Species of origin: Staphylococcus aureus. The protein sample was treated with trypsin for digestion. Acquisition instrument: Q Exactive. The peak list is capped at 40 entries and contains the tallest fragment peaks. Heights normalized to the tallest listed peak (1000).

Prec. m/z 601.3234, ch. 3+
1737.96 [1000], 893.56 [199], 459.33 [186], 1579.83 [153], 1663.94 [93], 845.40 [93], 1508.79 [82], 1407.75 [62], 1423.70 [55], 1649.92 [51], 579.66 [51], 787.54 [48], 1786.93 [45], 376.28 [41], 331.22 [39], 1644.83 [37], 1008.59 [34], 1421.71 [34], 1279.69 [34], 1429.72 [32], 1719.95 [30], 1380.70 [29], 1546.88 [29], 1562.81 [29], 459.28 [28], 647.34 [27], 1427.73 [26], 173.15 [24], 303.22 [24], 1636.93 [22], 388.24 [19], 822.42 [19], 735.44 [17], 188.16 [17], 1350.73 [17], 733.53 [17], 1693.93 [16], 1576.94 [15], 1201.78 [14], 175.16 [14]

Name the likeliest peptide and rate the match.
* [+229.1629]-TGAGMM[+15.9949]DC[+57.0215]K[+229.1629]K[+229.1629]: 95%

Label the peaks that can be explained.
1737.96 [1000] [unassigned], 893.56 [199] [y3], 459.33 [186] [unassigned], 1579.83 [153] [unassigned], 1663.94 [93] [unassigned], 845.40 [93] [b7-CH4SO], 1508.79 [82] [unassigned], 1407.75 [62] [y9-CH4SO], 1423.70 [55] [unassigned], 1649.92 [51] [unassigned], 579.66 [51] [unassigned], 787.54 [48] [unassigned], 1786.93 [45] [unassigned], 376.28 [41] [y1], 331.22 [39] [b1], 1644.83 [37] [unassigned], 1008.59 [34] [y4], 1421.71 [34] [unassigned], 1279.69 [34] [y7-CH4SO], 1429.72 [32] [unassigned], 1719.95 [30] [unassigned], 1380.70 [29] [unassigned], 1546.88 [29] [unassigned], 1562.81 [29] [unassigned], 459.28 [28] [b3], 647.34 [27] [b5], 1427.73 [26] [unassigned], 173.15 [24] [unassigned], 303.22 [24] [a1], 1636.93 [22] [unassigned], 388.24 [19] [b2], 822.42 [19] [unassigned], 735.44 [17] [unassigned], 188.16 [17] [unassigned], 1350.73 [17] [y8-CH4SO], 733.53 [17] [y2], 1693.93 [16] [unassigned], 1576.94 [15] [unassigned], 1201.78 [14] [unassigned], 175.16 [14] [unassigned]